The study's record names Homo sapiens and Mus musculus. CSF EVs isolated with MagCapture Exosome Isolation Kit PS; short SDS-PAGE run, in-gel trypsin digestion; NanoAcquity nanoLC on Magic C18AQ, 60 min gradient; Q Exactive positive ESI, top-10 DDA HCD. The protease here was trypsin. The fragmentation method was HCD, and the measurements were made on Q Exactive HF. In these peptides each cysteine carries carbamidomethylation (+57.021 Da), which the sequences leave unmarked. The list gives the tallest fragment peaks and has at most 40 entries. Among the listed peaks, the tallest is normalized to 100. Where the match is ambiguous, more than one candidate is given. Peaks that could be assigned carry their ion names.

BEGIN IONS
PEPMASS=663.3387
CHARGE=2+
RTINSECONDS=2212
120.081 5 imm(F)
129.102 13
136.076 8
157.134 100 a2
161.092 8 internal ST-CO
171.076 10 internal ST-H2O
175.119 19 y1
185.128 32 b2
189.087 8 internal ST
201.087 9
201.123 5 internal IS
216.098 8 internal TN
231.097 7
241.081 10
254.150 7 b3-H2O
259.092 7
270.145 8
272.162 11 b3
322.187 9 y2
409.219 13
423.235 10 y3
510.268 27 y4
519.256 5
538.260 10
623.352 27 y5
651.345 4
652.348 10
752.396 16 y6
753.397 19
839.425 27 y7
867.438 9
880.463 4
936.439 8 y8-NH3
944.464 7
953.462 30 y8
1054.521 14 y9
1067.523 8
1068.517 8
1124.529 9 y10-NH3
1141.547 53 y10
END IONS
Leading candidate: AISTNSELSTFR [probable, 95%]
PTMs: none
Elemental formula: C56H92N16O21
Calculated mass: 1324.6623 Da
Explained intensity: 74%
Bonds covered: 10 of 11
Order not shown by the fragments: A1-I2